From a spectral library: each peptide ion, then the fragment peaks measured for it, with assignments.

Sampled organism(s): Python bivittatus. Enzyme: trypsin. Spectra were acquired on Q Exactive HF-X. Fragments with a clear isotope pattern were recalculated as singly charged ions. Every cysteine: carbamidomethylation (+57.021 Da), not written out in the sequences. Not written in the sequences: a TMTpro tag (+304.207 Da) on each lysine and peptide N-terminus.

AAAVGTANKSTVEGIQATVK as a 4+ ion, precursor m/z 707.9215
110.072 273
120.081 59
136.076 78
143.118 47
155.082 40
173.128 60 internal TV-CO
175.119 96
200.103 44 internal QA
201.123 42 internal TV
230.170 183
232.177 60
233.180 118
276.217 40
283.140 63
305.214 230 tag ion
323.225 256
333.226 66
376.251 85 b1
388.288 183
404.284 114
418.298 57
447.289 66 b2
451.320 999 y1
508.345 41
517.367 147
518.326 219 b3
547.351 44 internal NK
550.389 310 y2
617.394 245 b4
647.410 44
651.436 368 y3
674.417 205 b5
704.464 52 y4-H2O
722.473 264 y4
757.453 136 b6-H2O
775.466 158 b6
828.491 145 b7-H2O
832.522 89 y5-H2O
833.506 66 y5-NH3
850.538 79 y5
881.506 40
1374.834 130 b9-H2O
1392.844 666 b9
1405.830 79
1479.876 137 b10
1526.903 51
1562.916 172 b11-H2O
1580.926 221 b11
1587.942 45
1661.992 50 b12-H2O
1679.998 165 b12
1809.036 195 b13
1811.060 42
1848.062 91 b14-H2O
1866.057 555 b14
1951.166 61 a15
1979.146 128 b15
1981.172 49
2104.192 45
2651.539 69
2655.552 51
2668.547 90
2671.558 115
2828.667 459 precursor
Confidence: 99%